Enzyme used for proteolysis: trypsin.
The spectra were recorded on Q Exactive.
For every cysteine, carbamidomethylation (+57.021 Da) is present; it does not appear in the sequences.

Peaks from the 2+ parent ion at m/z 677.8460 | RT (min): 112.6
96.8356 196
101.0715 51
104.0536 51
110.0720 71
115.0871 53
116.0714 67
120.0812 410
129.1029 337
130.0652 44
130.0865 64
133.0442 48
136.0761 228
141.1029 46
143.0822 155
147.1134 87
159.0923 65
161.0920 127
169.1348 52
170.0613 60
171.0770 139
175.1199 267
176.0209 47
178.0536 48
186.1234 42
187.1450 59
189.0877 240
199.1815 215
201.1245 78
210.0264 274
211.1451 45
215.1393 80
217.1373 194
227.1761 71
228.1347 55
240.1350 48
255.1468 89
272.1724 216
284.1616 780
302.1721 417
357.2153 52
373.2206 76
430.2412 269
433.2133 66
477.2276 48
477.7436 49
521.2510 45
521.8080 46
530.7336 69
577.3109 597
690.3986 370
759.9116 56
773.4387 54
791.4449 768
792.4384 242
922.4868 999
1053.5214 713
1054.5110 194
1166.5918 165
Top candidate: STLMMTIFGTPR (prob. 99%)
Elemental formula: C59H99N15O17S2 | Calculated monoisotopic mass: 1353.6785 Da | Precursor error: -0.8 ppm | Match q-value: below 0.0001 | Precursor neutral mass: 1353.677 Da
Peak annotations: 922.4868 y8; 284.1616 b3-H2O; 791.4449 y7; 1053.5214 y9; 577.3109 y5; 302.1721 b3; 120.0812 Imm-F; 690.3986 y6; 430.2412 y4; 175.1199 y1; 189.0877 b2; 272.1724 y2; 171.0770 b2-H2O; 161.0920 a2; 255.1468 y2-NH3; 215.1393 internal-TL; 373.2206 y3; 433.2133 b4; 187.1450 internal-TL-CO; 773.4387 y7-H2O; 104.0536 Imm-M